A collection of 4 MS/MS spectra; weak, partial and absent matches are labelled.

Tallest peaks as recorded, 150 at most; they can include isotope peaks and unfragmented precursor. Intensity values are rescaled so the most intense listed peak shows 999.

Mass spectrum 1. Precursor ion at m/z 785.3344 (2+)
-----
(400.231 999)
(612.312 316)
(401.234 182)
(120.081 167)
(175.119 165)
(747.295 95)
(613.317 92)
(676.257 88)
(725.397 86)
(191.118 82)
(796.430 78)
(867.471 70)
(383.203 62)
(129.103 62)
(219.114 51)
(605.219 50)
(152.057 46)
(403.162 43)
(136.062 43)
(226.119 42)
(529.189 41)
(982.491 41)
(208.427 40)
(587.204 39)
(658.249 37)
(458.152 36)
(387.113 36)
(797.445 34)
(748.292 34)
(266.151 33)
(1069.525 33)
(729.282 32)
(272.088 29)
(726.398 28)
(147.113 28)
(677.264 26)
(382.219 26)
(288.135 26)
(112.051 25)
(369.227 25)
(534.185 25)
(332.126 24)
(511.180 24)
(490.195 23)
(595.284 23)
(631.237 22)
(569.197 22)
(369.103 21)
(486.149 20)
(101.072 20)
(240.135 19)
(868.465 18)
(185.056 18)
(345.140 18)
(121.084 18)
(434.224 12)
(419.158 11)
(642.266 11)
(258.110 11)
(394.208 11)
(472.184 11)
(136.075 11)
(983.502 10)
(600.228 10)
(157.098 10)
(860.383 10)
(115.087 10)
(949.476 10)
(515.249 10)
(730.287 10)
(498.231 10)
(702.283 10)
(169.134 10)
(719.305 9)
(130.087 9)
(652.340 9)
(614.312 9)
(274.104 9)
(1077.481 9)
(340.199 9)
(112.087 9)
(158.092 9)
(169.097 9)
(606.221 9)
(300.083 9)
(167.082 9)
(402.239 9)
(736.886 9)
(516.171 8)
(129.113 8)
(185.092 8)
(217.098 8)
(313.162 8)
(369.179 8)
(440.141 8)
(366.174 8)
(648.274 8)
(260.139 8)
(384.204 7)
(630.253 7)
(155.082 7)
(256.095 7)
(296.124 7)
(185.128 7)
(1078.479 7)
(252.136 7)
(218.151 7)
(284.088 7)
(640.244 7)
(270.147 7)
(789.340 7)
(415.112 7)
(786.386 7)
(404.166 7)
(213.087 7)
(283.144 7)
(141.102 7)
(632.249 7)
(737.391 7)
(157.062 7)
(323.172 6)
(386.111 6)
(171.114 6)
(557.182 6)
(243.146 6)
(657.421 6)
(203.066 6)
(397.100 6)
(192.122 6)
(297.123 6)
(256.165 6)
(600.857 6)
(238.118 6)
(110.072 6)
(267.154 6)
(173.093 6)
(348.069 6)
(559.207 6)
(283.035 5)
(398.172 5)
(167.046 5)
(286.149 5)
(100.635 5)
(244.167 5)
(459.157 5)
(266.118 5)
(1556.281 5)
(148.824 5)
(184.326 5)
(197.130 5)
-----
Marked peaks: 101.072 is imm Q, 112.087 is imm R-NH3, 120.081 is imm F, 121.084 is imm F isotope, 129.113 is imm R, 158.092 is y1-NH3, 175.119 is y1, 185.056 is internal DS-H2O, 185.092 is internal PD-CO, 185.128 is internal AI, 191.118 is a2, 192.122 is a2 isotope, 203.066 is internal DS, 213.087 is internal PD, 219.114 is b2, 226.119 is internal PQ, 256.095 is internal SDA-H2O, 256.165 is internal AAI, 258.110 is internal DAA, 274.104 is internal SDA, 283.035 is internal S[+79.9663]D, 286.149 is y2-NH3, 288.135 is b3-H3PO4, 345.140 is internal SDAA, 382.219 is y3-H2O, 383.203 is y3-NH3, 384.204 is y3-NH3 isotope, 386.111 is b3, 400.231 is y3, 401.234 is y3 isotope, 402.239 is y3 2nd isotope, 403.162 is b4-H3PO4, 404.166 is b4-H3PO4 isotope, 490.195 is b5-H3PO4, 498.231 is y4-NH3, 515.249 is y4, 595.284 is y5-NH3, 605.219 is b6-H3PO4, 606.221 is b6-H3PO4 isotope, 612.312 is y5, 613.317 is y5 isotope, 676.257 is b7-H3PO4, 677.264 is b7-H3PO4 isotope, 725.397 is y6, 726.398 is y6 isotope, 747.295 is b8-H3PO4, 748.292 is b8-H3PO4 isotope, 796.430 is y7, 860.383 is b9-H3PO4, 867.471 is y8, 982.491 is y9, 983.502 is y9 isotope, 1069.525 is y10
Top hit: AFS[+79.9663]DSDAAIPDPQR
Estimated probability: 98%
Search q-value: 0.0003 | Taxon: Neurospora crassa | Precursor neutral mass: 1568.654 Da

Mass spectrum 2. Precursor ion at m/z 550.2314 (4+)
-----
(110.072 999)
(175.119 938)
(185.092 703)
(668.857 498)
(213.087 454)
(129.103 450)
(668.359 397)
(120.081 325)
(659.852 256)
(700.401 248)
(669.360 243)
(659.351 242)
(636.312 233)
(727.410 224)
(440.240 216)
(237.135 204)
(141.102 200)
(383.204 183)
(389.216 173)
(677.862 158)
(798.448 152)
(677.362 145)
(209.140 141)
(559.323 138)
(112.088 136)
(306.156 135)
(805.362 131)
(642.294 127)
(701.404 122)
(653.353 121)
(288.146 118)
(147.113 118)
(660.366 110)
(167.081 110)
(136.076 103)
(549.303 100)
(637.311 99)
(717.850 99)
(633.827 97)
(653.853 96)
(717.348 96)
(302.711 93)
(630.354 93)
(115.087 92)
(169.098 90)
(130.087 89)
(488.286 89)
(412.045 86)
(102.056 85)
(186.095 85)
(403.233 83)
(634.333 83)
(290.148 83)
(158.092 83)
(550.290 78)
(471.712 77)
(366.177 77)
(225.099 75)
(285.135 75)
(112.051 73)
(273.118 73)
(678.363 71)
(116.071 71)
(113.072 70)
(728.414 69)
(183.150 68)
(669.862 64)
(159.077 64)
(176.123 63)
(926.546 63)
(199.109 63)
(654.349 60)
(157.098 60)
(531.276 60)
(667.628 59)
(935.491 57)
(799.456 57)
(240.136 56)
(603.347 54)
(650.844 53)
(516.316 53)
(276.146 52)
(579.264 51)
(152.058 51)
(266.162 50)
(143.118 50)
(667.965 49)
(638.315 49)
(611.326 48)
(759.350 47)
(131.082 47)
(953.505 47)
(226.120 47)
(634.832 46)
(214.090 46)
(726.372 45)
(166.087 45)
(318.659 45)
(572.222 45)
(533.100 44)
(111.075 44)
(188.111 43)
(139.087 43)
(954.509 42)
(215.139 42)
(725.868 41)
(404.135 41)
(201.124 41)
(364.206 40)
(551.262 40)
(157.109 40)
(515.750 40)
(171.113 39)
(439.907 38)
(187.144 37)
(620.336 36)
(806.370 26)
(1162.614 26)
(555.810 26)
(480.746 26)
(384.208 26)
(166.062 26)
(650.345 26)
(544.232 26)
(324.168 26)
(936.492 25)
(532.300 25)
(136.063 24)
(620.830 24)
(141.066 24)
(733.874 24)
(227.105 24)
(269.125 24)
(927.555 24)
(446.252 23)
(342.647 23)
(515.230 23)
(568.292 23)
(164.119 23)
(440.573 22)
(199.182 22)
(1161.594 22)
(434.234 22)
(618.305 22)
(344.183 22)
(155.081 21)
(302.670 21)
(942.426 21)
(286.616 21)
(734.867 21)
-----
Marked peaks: 110.072 is imm H, 111.075 is imm H isotope, 112.088 is imm R-NH3, 120.081 is imm F, 129.103 is a2, 136.076 is imm Y, 139.087 is b2-H2O, 157.098 is b2, 157.109 is y1-H2O, 158.092 is y1-NH3, 175.119 is y1, 176.123 is y1 isotope, 269.125 is y6+++, 288.146 is b5++, 440.240 is y3, 471.712 is y7++, 515.230 is y8++, 579.264 is y10++, 642.294 is y5, 759.350 is b7-H3PO4, 805.362 is y6, 806.370 is y6 isotope, 942.426 is y7
Top hit: VGFRDDS[+79.9663]PSGASHYSDHQR
Estimated probability: 90%
Other possibilities: VGFRDDSPS[+79.9663]GASHYSDHQR 5%
The fragments leave the site open.
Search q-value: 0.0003 | Taxon: Neurospora crassa | Precursor neutral mass: 2196.896 Da

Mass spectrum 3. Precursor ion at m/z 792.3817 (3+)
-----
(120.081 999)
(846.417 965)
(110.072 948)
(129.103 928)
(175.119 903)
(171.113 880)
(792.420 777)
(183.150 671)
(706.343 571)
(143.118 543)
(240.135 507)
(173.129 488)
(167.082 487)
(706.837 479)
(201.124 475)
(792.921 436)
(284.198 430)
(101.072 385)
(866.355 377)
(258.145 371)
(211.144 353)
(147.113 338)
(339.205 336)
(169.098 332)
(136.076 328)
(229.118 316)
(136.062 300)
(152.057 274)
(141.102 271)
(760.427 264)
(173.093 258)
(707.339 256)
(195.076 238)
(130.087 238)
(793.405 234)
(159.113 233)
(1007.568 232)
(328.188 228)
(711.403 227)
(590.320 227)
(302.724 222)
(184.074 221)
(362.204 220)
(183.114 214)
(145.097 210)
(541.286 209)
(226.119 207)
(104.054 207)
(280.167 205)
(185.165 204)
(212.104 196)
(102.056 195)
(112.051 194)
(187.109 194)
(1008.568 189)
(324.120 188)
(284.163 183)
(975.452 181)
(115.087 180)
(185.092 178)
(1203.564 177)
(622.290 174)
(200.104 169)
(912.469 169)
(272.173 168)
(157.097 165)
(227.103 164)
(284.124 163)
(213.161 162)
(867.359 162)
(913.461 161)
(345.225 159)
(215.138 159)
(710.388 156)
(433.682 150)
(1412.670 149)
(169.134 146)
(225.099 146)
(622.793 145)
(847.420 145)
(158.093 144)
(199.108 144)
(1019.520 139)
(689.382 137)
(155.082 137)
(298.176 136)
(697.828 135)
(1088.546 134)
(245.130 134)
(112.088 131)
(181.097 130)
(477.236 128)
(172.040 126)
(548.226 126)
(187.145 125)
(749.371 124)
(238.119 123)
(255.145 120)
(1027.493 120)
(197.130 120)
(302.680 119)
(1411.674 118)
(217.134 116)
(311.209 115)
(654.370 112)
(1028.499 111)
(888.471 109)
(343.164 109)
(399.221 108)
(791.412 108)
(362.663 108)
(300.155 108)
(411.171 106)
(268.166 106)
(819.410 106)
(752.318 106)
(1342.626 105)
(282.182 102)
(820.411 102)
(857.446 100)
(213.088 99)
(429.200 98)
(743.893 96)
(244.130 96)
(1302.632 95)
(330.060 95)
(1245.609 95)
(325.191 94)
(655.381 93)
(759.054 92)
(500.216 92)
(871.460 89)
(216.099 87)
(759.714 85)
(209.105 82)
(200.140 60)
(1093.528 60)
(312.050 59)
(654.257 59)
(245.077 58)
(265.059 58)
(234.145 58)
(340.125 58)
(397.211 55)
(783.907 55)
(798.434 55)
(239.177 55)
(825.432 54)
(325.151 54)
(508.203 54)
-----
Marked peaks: 110.072 is imm H, 112.088 is imm R-NH3, 120.081 is imm F, 143.118 is a2, 158.093 is y1-NH3, 171.113 is b2, 175.119 is y1, 240.135 is b3-H2O, 258.145 is b3, 282.182 is internal APL, 284.124 is internal DAP, 300.155 is internal LDA, 328.188 is internal VLD, 339.205 is b4-H2O, 397.211 is internal LDAP, 541.286 is y5, 622.290 is y12-H3PO4++, 622.793 is y12-H3PO4++ isotope, 654.370 is y6, 706.343 is y14-H3PO4++, 825.432 is y8, 912.469 is y9, 1027.493 is y10, 1028.499 is y10 isotope, 1411.674 is y14-H3PO4, 1412.670 is y14-H3PO4 isotope
Top hit: GLSVLDAPLPAS[+79.9663]FDSNGISHAAR
Estimated probability: 90%
Taxon: Neurospora crassa | Precursor neutral mass: 2374.123 Da

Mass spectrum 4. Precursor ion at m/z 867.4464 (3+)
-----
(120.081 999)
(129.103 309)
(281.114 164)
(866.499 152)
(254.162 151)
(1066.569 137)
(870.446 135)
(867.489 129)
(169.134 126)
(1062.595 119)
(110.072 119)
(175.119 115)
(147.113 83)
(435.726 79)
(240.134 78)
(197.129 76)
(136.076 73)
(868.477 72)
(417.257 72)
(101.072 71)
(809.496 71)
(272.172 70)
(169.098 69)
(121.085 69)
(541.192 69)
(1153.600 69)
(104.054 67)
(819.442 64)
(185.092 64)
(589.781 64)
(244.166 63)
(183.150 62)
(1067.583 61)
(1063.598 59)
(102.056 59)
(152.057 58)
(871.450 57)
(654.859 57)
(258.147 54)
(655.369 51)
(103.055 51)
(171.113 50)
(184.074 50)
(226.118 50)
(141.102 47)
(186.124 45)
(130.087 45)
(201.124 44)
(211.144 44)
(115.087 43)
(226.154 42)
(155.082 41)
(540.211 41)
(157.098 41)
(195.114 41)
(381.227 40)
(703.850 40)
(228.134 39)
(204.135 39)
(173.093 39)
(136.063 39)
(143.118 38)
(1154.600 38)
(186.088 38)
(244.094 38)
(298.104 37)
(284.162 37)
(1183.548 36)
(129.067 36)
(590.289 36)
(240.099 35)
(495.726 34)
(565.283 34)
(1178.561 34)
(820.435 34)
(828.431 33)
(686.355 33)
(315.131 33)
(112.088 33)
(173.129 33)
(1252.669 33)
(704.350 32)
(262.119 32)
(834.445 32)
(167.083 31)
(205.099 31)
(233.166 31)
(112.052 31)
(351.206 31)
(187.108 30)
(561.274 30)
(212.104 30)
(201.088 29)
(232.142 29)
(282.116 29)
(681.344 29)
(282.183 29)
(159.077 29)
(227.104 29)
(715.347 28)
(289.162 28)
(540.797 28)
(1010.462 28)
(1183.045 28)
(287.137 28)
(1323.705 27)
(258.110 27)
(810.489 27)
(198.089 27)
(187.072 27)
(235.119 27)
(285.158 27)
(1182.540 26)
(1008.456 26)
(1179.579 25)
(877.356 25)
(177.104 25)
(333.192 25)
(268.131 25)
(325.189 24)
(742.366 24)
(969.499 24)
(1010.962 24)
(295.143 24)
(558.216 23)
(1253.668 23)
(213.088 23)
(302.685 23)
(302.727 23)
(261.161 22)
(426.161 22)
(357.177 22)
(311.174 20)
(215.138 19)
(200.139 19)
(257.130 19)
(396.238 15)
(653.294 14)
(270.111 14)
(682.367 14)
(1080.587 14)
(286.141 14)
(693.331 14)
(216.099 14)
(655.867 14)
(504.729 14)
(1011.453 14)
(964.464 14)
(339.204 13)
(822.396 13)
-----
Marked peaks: 101.072 is imm Q, 112.088 is imm R-NH3, 129.103 is y1-H2O, 130.087 is y1-NH3, 147.113 is y1, 254.162 is b2, 417.257 is y3, 435.726 is y8++, 495.726 is b9-H2O++, 504.729 is b9++, 540.797 is b11-H3PO4++, 561.274 is b10++, 589.781 is b11++, 686.355 is y6, 870.446 is y8, 871.450 is y8 isotope, 877.356 is b8-H2O, 1008.456 is b9, 1066.569 is y10, 1080.587 is b11-H3PO4, 1153.600 is y11, 1154.600 is y11 isotope, 1178.561 is b11, 1252.669 is y12, 1253.668 is y12 isotope, 1323.705 is y13
Top hit: RPS[+79.9663]QASSTLLGVAVSPVPSGPDNRK
Estimated probability: 25%
Other possibilities: RPSQAS[+79.9663]STLLGVAVSPVPSGPDNRK 25%; RPSQASS[+79.9663]TLLGVAVSPVPSGPDNRK 20%; RPSQASST[+79.9663]LLGVAVSPVPSGPDNRK 15%
The fragments leave the site open.
Taxon: Neurospora crassa | Precursor neutral mass: 2599.317 Da

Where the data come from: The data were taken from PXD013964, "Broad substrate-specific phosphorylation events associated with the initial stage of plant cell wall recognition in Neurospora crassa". Biological source: Neurospora crassa. Proteolysis was carried out with trypsin. Mass spectrometer used: Q Exactive.